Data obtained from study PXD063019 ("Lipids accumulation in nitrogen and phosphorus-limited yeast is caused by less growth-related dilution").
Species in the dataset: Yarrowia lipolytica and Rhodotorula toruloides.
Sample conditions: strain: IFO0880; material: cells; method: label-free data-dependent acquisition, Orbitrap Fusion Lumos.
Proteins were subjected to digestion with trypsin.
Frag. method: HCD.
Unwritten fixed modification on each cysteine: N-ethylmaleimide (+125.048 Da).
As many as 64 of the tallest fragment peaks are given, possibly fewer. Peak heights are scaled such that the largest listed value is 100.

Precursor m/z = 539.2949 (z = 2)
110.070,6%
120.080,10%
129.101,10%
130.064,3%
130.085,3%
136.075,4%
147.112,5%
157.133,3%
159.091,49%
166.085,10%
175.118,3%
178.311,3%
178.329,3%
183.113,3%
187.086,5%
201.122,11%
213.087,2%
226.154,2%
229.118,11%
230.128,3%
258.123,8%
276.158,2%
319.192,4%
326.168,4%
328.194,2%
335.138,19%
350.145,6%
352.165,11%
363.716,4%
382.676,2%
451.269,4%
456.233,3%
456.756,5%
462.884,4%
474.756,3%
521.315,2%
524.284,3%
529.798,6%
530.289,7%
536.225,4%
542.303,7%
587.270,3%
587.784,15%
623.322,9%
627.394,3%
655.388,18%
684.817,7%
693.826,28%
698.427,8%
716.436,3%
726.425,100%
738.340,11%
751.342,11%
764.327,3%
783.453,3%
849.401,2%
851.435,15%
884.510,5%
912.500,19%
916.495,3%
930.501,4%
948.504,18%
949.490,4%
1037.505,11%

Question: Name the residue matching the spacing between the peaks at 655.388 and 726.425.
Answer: For a gap of 71.037, the match is alanine (A), with residue mass 71.037.

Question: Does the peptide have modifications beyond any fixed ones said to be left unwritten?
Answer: No modification to report.

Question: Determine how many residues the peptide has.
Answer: Length: 10 residues.

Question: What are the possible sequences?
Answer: RAVGASIAWF
ID confidence: 98%
Alternative assignments: nothing close

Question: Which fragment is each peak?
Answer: 120.080 immonium F, 159.091 immonium W, 166.085 y1+, 183.113 SI-H2O internal, 201.122 SI internal, 230.128 AW-CO internal, 258.123 AW internal, 319.192 b7-H2O++, 328.194 b7++, 352.165 y2+, 363.716 b8++, 456.756 b9++, 530.289 precursor-H2O++, 542.303 b6+, 623.322 y5+, 627.394 a7+, 655.388 b7+, 698.427 a8+, 726.425 b8+, 884.510 a9+, 912.500 b9+